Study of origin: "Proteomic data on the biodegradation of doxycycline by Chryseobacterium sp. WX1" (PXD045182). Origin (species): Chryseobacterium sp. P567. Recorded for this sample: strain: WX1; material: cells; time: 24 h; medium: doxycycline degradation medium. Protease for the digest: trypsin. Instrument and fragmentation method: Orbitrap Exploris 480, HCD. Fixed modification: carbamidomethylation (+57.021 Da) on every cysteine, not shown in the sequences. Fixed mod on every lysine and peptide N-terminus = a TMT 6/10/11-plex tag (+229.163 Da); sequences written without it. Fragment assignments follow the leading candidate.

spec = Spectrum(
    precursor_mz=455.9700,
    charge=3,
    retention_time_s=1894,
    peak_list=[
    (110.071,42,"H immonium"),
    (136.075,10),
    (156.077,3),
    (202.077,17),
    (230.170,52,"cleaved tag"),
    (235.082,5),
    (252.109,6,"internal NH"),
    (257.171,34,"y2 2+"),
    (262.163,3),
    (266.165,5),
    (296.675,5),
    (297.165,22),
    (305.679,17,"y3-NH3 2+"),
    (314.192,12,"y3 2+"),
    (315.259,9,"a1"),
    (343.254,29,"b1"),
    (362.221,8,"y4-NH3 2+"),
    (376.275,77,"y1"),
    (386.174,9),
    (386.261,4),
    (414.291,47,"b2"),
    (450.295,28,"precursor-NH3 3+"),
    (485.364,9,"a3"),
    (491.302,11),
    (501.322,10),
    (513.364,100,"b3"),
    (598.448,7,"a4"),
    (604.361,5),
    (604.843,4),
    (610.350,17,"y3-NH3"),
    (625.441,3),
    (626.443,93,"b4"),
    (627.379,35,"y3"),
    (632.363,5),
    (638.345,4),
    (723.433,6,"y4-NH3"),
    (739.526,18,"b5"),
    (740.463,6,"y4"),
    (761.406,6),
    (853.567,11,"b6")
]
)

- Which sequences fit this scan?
  1. IAVIINHK [very high]

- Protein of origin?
  N-acetyltransferase (EG352_19035, A0AAD0YZ10, Chryseobacterium indologenes), residues 72 to 79.

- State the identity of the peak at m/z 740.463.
  You are looking at y4 at m/z 740.463, which corresponds to the last 4 residues (INHK), charge 1+.

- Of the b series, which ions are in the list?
  b1, b2, b3, b4, b5 and b6.